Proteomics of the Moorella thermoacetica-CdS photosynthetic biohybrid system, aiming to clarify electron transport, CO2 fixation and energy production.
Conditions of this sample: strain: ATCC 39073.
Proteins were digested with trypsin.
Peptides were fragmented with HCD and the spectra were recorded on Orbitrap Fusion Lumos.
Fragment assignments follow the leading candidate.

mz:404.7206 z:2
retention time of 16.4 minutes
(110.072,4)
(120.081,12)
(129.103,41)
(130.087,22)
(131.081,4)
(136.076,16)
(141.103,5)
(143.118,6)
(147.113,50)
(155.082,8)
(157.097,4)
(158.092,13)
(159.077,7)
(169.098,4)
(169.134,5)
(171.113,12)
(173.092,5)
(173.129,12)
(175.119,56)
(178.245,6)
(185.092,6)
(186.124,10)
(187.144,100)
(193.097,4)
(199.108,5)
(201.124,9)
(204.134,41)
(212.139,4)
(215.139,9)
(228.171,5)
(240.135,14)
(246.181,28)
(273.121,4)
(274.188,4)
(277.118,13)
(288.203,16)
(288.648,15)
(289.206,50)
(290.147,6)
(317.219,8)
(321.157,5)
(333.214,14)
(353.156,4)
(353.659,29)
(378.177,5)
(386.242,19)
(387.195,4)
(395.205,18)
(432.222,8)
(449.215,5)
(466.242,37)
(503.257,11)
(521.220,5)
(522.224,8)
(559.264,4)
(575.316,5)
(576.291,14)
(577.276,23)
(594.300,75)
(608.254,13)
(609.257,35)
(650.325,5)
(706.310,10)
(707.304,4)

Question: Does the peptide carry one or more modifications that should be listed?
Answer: Modifications to report: none.

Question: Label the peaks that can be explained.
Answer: 175.119: y1 +R, 395.205: y3 +GY, 466.242: y4 +A, 594.300: y5 +Q, 215.139: b2 +TL, 158.092: y1-NH3, 321.157: y2-NH3, 378.177: y3-NH3, 449.215: y4-NH3, 577.276: y5-NH3, 187.144: a2, 136.076: Y immonium

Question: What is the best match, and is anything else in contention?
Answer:
- TLQAGYR - 98%